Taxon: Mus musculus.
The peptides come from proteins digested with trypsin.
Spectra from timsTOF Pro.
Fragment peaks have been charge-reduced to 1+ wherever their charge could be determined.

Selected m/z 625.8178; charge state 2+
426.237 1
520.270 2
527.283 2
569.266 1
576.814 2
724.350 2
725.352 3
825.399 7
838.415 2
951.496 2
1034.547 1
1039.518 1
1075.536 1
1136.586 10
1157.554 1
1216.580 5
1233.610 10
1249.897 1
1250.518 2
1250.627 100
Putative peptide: NPK[+86.0368]TGVYEEK, 0.40 / another sequence or form, 0.60
Measured neutral mass: 1249.621 Da
Fragment assignments:
- 724.35: y6
- 825.40: y7
- 520.27: y8 2+
- 1136.59: y9
- 426.24: b3
- 527.28: b4
- 1250.63: precursor